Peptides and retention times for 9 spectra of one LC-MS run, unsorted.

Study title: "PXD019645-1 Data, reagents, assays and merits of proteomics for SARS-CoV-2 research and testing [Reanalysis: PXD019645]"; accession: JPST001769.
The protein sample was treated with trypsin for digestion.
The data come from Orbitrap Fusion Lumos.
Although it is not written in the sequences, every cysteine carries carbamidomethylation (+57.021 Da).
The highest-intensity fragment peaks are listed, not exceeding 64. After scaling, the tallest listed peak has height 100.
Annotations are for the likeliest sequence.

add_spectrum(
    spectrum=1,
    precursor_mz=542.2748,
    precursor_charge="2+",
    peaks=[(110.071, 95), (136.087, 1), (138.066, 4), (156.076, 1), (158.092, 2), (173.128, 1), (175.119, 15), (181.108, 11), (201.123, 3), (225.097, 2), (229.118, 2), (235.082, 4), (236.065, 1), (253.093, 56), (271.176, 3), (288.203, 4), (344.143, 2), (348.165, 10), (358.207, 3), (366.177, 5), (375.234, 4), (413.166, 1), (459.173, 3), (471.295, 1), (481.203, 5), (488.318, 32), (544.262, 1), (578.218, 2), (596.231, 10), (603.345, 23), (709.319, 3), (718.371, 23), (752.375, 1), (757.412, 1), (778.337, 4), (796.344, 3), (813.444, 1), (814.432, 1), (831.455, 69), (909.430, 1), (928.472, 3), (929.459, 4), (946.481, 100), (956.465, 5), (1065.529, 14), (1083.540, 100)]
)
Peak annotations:
m/z 175.119: y1
m/z 288.203: y2
m/z 375.234: y3
m/z 488.318: y4
m/z 603.345: y5
m/z 718.371: y6
m/z 831.455: y7
m/z 946.481: y8
m/z 253.093: b2
m/z 366.177: b3
m/z 481.203: b4
m/z 596.231: b5
m/z 709.319: b6
m/z 796.344: b7
m/z 909.430: b8
m/z 158.092: y1-NH3
m/z 271.176: y2-NH3
m/z 358.207: y3-NH3
m/z 471.295: y4-NH3
m/z 813.444: y7-H2O
m/z 814.432: y7-NH3
m/z 928.472: y8-H2O
m/z 929.459: y8-NH3
m/z 235.082: b2-H2O
m/z 348.165: b3-H2O
m/z 578.218: b5-H2O
m/z 778.337: b7-H2O
m/z 225.097: a2
m/z 1083.540: precursor
m/z 173.128: internal LS-CO
m/z 201.123: internal LS
m/z 229.118: internal DL
m/z 344.143: internal DLD
m/z 459.173: internal DLDD
m/z 110.071: imm. H
Likeliest peptide: HDLDDLSLR [very high]
RT (min): 8.2

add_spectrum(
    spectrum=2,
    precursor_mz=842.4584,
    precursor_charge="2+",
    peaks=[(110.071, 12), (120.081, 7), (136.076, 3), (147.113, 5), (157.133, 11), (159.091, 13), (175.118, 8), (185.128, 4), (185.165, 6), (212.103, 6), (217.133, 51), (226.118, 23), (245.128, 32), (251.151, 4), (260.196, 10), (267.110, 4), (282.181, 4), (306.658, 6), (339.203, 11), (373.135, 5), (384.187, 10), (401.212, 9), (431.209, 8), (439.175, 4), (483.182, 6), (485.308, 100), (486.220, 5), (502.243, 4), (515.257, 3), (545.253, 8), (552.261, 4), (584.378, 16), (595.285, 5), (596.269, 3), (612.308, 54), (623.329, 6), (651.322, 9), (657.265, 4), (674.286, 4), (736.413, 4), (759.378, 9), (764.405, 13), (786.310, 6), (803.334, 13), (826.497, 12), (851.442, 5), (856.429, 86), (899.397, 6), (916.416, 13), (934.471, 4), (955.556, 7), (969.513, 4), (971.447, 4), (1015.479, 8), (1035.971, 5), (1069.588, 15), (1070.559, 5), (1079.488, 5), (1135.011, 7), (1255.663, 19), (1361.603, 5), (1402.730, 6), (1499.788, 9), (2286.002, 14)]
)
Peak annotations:
m/z 147.113: y1
m/z 260.196: y2
m/z 485.308: y4
m/z 584.378: y5
m/z 826.497: y7
m/z 955.556: y8
m/z 1069.588: y9
m/z 1255.663: y10
m/z 1402.730: y11
m/z 1499.788: y12
m/z 185.128: b2
m/z 282.181: b3
m/z 157.133: a2
m/z 339.203: internal PQI
m/z 373.135: internal NEE
m/z 431.209: internal PFW
m/z 486.220: internal NEEI
m/z 545.253: internal PFWN
m/z 803.334: internal PFWNEE
m/z 120.081: imm. F
m/z 159.091: imm. W
Likeliest peptide: ALPFWNEEIVPQIK [very high]
RT (min): 15.6

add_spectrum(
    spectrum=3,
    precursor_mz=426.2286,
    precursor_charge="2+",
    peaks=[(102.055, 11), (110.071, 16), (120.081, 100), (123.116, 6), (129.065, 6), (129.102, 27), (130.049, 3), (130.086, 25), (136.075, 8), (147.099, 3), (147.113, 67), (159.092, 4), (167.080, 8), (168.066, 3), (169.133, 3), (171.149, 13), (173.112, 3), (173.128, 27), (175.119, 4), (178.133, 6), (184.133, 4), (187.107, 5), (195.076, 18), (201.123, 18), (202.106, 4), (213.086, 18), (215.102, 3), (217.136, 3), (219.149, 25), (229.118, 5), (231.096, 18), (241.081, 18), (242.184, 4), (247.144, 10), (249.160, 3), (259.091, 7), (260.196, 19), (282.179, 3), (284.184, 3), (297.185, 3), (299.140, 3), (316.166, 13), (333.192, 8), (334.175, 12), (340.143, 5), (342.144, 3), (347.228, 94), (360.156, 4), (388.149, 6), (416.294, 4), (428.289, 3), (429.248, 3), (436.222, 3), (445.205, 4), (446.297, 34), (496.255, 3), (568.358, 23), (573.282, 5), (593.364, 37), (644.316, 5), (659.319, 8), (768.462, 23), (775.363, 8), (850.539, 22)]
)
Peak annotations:
m/z 147.113: y1
m/z 260.196: y2
m/z 347.228: y3
m/z 446.297: y4
m/z 593.364: y5
m/z 297.185: y5++
m/z 259.091: b2
m/z 129.102: y1-H2O
m/z 130.086: y1-NH3
m/z 242.184: y2-H2O
m/z 428.289: y4-H2O
m/z 241.081: b2-H2O
m/z 388.149: b3-H2O
m/z 102.055: a1
m/z 231.096: a2
m/z 173.128: internal SI-CO
m/z 187.107: internal VS
m/z 201.123: internal SI
m/z 219.149: internal FV-CO
m/z 247.144: internal FV
m/z 316.166: internal FVS-H2O
m/z 334.175: internal FVS
m/z 120.081: imm. F
Likeliest peptide: EEFVSIK [very high]
RT (min): 7.8

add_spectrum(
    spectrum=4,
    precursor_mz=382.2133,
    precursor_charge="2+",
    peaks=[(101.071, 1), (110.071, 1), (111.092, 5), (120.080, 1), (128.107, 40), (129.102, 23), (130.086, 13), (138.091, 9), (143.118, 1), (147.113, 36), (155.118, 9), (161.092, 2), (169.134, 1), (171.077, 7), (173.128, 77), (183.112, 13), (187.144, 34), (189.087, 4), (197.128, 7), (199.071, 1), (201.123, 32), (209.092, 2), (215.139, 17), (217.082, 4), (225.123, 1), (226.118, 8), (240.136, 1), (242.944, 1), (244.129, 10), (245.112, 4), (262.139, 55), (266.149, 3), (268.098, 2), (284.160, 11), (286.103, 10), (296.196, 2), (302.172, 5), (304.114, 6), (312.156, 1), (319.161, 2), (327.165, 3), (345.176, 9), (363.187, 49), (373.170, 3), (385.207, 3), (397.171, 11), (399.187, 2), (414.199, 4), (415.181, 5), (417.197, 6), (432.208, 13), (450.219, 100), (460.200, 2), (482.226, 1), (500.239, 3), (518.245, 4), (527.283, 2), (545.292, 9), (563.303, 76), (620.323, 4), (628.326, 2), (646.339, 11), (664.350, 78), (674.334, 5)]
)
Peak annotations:
m/z 147.113: y1
m/z 262.139: y2
m/z 363.187: y3
m/z 450.219: y4
m/z 563.303: y5
m/z 664.350: y6
m/z 201.123: b2
m/z 129.102: y1-H2O
m/z 130.086: y1-NH3
m/z 244.129: y2-H2O
m/z 245.112: y2-NH3
m/z 345.176: y3-H2O
m/z 432.208: y4-H2O
m/z 545.292: y5-H2O
m/z 646.339: y6-H2O
m/z 183.112: b2-H2O
m/z 296.196: b3-H2O
m/z 173.128: a2
m/z 161.092: internal ST-CO
m/z 171.077: internal ST-H2O
m/z 187.144: internal TL-CO
m/z 189.087: internal ST
m/z 197.128: internal TL-H2O
m/z 199.071: internal TD-H2O
m/z 215.139: internal TL
m/z 217.082: internal TD
m/z 284.160: internal TLS-H2O
m/z 286.103: internal STD-H2O
m/z 302.172: internal TLS
m/z 304.114: internal STD
m/z 417.197: internal LSTD
Likeliest peptide: VTLSTDK [very high]
RT (min): 3.8

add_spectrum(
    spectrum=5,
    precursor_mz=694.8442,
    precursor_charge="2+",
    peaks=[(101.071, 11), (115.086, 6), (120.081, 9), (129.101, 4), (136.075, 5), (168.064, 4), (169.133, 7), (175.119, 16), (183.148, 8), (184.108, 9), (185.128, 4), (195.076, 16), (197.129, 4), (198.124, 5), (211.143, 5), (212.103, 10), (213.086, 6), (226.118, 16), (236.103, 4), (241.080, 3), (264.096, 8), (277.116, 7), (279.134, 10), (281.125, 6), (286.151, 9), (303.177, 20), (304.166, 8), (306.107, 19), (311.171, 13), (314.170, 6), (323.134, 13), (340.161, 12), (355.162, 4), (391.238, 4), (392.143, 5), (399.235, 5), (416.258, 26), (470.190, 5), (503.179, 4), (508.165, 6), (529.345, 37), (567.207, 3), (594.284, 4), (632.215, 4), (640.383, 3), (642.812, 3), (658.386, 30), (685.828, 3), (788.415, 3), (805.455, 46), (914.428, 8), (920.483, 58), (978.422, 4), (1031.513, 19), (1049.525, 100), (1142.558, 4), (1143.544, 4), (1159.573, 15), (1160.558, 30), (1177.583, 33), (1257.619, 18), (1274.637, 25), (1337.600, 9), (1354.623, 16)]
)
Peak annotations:
m/z 175.119: y1
m/z 303.177: y2
m/z 416.258: y3
m/z 529.345: y4
m/z 658.386: y5
m/z 805.455: y6
m/z 920.483: y7
m/z 1049.525: y8
m/z 1177.583: y9
m/z 1274.637: y10
m/z 212.103: b2
m/z 340.161: b3
m/z 286.151: y2-NH3
m/z 399.235: y3-NH3
m/z 640.383: y5-H2O
m/z 1031.513: y8-H2O
m/z 1159.573: y9-H2O
m/z 1160.558: y9-NH3
m/z 1257.619: y10-NH3
m/z 195.076: b2-NH3
m/z 323.134: b3-NH3
m/z 567.207: b5-NH3
m/z 184.108: a2
m/z 198.124: internal PQ-CO
m/z 226.118: internal PQ
m/z 277.116: internal FE
m/z 355.162: internal PQE
m/z 392.143: internal EDF
m/z 470.190: internal PQED
m/z 101.071: imm. Q
m/z 120.081: imm. F
Likeliest peptide: NPQEDFELIQR [very high]
RT (min): 10.1

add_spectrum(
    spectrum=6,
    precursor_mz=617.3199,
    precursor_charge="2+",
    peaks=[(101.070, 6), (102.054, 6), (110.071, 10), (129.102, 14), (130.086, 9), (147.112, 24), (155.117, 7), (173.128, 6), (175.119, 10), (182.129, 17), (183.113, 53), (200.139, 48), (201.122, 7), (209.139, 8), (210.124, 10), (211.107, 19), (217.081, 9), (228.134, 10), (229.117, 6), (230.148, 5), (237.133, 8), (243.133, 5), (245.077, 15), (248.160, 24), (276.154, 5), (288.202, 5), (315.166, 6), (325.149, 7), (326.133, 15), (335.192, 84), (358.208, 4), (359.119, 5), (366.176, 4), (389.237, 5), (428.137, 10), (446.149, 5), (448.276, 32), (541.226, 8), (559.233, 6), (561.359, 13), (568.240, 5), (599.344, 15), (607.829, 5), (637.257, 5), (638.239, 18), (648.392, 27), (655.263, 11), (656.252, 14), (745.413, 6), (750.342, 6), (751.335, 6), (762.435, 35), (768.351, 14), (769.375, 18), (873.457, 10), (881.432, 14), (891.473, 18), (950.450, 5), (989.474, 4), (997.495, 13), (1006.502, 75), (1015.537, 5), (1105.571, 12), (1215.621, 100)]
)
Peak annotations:
m/z 147.112: y1
m/z 248.160: y2
m/z 335.192: y3
m/z 448.276: y4
m/z 561.359: y5
m/z 648.392: y6
m/z 762.435: y7
m/z 891.473: y8
m/z 1006.502: y9
m/z 1105.571: y10
m/z 228.134: b2
m/z 129.102: y1-H2O
m/z 130.086: y1-NH3
m/z 230.148: y2-H2O
m/z 745.413: y7-NH3
m/z 873.457: y8-H2O
m/z 989.474: y9-NH3
m/z 210.124: b2-H2O
m/z 211.107: b2-NH3
m/z 325.149: b3-H2O
m/z 326.133: b3-NH3
m/z 568.240: b5-H2O
m/z 655.263: b6-H2O
m/z 656.252: b6-NH3
m/z 768.351: b7-H2O
m/z 881.432: b8-H2O
m/z 101.070: a1
m/z 200.139: a2
m/z 315.166: a3
m/z 173.128: internal SL-CO
m/z 183.113: internal SL-H2O
m/z 201.122: internal SL
m/z 217.081: internal DE-CO
m/z 245.077: internal DE
m/z 359.119: internal DEN
m/z 446.149: internal DENS
m/z 102.054: imm. E
Likeliest peptide: QVDENSLISTK [very high]
RT (min): 7.3

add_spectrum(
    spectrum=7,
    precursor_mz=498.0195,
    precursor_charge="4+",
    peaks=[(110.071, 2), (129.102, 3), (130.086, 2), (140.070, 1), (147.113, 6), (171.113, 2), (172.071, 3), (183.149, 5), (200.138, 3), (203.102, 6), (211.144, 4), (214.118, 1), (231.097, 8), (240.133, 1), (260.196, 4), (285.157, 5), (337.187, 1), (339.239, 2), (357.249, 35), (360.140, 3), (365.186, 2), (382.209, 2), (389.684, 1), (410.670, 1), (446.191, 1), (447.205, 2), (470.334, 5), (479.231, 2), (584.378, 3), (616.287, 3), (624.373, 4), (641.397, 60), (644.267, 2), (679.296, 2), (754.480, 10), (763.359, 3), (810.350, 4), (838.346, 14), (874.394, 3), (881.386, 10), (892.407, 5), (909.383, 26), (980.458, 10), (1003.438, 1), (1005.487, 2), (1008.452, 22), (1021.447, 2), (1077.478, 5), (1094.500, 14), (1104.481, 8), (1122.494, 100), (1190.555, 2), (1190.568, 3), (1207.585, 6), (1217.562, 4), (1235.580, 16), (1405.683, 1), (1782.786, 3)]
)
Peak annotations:
m/z 147.113: y1
m/z 260.196: y2
m/z 357.249: y3
m/z 470.334: y4
m/z 584.378: y5
m/z 641.397: y6
m/z 754.480: y7
m/z 231.097: b2
m/z 360.140: b3
m/z 644.267: b5
m/z 838.346: b7
m/z 909.383: b8
m/z 1008.452: b9
m/z 1122.494: b10
m/z 1235.580: b11
m/z 1405.683: b13
m/z 129.102: y1-H2O
m/z 130.086: y1-NH3
m/z 339.239: y3-H2O
m/z 624.373: y6-NH3
m/z 410.670: b7-H2O++
m/z 446.191: b8-H2O++
m/z 1104.481: b10-H2O
m/z 1217.562: b11-H2O
m/z 203.102: a2
m/z 810.350: a7
m/z 881.386: a8
m/z 980.458: a9
m/z 1094.500: a10
m/z 1207.585: a11
m/z 171.113: internal AV
m/z 172.071: internal GN
m/z 183.149: internal LP-CO
m/z 211.144: internal LP
m/z 214.118: internal VN
m/z 285.157: internal AVN
m/z 382.209: internal GNLP
m/z 110.071: imm. H
Likeliest peptide: TEEFHGHAVNLLGNLPLK [very high]
RT (min): 10.9

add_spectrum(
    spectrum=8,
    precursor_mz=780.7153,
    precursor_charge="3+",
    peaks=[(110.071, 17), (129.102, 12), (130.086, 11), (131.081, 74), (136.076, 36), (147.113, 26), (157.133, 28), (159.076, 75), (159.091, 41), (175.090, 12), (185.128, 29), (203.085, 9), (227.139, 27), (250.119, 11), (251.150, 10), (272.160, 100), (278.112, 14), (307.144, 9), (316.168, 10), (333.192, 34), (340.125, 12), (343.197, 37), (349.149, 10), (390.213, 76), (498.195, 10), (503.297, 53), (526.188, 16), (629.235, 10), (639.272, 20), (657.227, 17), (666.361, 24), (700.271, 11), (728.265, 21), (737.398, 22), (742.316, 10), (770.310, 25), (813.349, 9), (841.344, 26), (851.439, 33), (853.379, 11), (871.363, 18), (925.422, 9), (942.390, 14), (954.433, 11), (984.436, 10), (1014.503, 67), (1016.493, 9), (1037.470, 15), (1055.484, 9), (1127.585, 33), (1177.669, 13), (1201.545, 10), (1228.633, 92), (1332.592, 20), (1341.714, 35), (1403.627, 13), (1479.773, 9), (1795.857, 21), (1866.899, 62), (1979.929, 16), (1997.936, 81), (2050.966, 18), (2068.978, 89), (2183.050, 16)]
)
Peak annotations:
m/z 147.113: y1
m/z 333.192: y2
m/z 390.213: y3
m/z 503.297: y4
m/z 666.361: y5
m/z 737.398: y6
m/z 851.439: y7
m/z 1014.503: y8
m/z 1127.585: y9
m/z 1228.633: y10
m/z 1341.714: y11
m/z 1795.857: y15
m/z 1866.899: y16
m/z 1997.936: y17
m/z 2068.978: y18
m/z 159.076: b2
m/z 272.160: b3
m/z 343.197: b4
m/z 129.102: y1-H2O
m/z 130.086: y1-NH3
m/z 316.168: y2-NH3
m/z 1979.929: y17-H2O
m/z 2050.966: y18-H2O
m/z 131.081: a2
m/z 157.133: internal AL-CO
m/z 175.090: internal AM-CO
m/z 185.128: internal AL
m/z 203.085: internal AM
m/z 250.119: internal YN-CO
m/z 251.150: internal HL
m/z 278.112: internal YN
m/z 340.125: internal SDH
m/z 349.149: internal YNA
m/z 110.071: imm. H
m/z 136.076: imm. Y
m/z 159.091: imm. W
Likeliest peptide: SALAMADSDHLTIYNAYLGWK [very high]
RT (min): 13.9

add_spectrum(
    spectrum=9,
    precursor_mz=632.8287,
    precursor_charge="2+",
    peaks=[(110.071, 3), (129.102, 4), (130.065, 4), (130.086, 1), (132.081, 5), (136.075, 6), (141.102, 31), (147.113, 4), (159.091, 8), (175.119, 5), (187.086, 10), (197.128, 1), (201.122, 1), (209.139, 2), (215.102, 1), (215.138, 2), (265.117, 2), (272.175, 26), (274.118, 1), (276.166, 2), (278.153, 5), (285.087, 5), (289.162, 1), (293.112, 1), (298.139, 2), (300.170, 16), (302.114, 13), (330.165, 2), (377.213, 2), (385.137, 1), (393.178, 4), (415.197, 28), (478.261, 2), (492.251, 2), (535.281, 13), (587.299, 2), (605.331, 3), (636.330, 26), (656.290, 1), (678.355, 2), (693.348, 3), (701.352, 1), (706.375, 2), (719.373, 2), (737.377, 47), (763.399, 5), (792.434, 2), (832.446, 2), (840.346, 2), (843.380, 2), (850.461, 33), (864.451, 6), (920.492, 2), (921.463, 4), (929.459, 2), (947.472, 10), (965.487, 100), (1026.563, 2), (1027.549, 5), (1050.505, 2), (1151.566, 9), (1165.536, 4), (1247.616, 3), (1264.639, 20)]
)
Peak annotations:
m/z 175.119: y1
m/z 276.166: y2
m/z 377.213: y3
m/z 478.261: y4
m/z 535.281: y5
m/z 636.330: y6
m/z 737.377: y7
m/z 850.461: y8
m/z 965.487: y9
m/z 1151.566: y10
m/z 300.170: b2
m/z 415.197: b3
m/z 719.373: y7-H2O
m/z 832.446: y8-H2O
m/z 947.472: y9-H2O
m/z 272.175: a2
m/z 197.128: internal LT-H2O
m/z 215.138: internal LT
m/z 274.118: internal WD-CO
m/z 302.114: internal WD
m/z 330.165: internal DLT
m/z 159.091: imm. W
Likeliest peptide: LWDLTTGTTTR [very high]
RT (min): 10.5